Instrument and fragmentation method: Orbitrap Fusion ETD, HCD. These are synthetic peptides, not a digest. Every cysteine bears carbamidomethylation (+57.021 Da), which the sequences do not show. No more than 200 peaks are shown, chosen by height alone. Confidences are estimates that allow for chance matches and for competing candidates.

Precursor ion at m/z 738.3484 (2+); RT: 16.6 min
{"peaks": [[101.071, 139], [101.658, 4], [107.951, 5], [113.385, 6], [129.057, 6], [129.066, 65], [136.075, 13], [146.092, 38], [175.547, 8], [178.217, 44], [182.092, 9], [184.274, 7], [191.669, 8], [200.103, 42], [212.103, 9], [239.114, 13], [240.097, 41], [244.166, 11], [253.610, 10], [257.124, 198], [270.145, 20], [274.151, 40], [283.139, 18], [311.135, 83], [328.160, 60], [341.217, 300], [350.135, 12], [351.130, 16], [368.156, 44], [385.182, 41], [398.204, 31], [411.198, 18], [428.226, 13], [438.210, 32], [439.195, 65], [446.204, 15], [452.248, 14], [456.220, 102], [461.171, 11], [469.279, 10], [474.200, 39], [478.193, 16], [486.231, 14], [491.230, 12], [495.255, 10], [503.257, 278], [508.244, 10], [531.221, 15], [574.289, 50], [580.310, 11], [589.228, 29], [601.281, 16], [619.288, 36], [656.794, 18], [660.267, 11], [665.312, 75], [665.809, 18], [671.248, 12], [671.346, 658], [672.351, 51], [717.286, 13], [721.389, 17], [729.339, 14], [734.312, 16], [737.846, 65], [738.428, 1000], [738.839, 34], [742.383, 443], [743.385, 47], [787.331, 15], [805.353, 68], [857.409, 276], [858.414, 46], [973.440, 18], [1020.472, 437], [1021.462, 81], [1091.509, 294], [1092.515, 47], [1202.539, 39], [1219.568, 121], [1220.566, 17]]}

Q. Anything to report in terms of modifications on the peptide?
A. No.

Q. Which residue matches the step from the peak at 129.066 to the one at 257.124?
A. The step is 128.058; glutamine (Q) has residue mass 128.059 and matches it.

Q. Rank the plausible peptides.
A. GAQQAYDAPAPSRGS (99%)

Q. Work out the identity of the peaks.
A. 101.071 is a2; 129.066 is b2; 136.075 is imm. Y; 200.103 is int AQ; 239.114 is b3-H2O; 240.097 is b3-NH3; 257.124 is b3; 328.160 is int AQQ; 350.135 is int AYD; 368.156 is b4-NH3; 385.182 is b4; 428.226 is a5; 438.210 is b5-H2O; 439.195 is b5-NH3; 456.220 is b5; 478.193 is int QAYD; 486.231 is y5-NH3; 491.230 is int QQAY; 503.257 is y5; 574.289 is y6; 619.288 is b6; 665.312 is y13-H2O 2+; 665.809 is y13-H2O 2+ iso1; 671.346 is y7; 672.351 is y7 iso1; 717.286 is b7-NH3; 729.339 is precursor-H2O 2+; 734.312 is b7; 742.383 is y8; 743.385 is y8 iso1; 787.331 is b8-H2O; 805.353 is b8; 857.409 is y9; 858.414 is y9 iso1; 973.440 is b10; 1020.472 is y10; 1021.462 is y10 iso1; 1091.509 is y11; 1092.515 is y11 iso1; 1202.539 is y12-NH3; 1219.568 is y12; 1220.566 is y12 iso1

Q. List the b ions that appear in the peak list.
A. b2, b3, b4, b5, b6, b7, b8 and b10.

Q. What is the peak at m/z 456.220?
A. The ion at m/z 456.220 is b5, corresponding to the first 5 residues (GAQQA), charge 1+.

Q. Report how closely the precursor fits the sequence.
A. Expected m/z 738.3473; deviation +1.5 ppm.